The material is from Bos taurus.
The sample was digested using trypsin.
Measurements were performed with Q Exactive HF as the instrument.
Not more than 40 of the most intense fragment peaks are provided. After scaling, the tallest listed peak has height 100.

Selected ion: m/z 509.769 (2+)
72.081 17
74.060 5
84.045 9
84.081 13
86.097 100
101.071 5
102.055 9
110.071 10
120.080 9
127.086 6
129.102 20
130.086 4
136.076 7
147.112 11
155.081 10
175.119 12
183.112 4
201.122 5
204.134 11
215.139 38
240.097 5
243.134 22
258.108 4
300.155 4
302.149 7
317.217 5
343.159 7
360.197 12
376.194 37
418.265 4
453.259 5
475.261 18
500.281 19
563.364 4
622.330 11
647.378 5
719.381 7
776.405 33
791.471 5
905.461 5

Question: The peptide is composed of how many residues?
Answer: Residue count: 10.

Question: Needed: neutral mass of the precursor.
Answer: 1017.523 Da; that is (m/z − 1.00728) times 2.

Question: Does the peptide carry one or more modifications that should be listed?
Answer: Negative.

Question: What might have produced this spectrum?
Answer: LEGPFVGSGR, probability 99%

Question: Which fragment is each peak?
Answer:
imm L/I 86.097
a(2) 215.139
y(4) 376.194
y(8) 776.405
b(2) 243.134
y(5) 475.261
imm V 72.081
y(7)^2+ 360.197
y(1) 175.119
y(6) 622.330
internal-GP 155.081
imm F 120.080
imm E-18 84.045
imm E 102.055
y(7) 719.381
y(3)-17 302.149
internal-GP-28 127.086
b(3) 300.155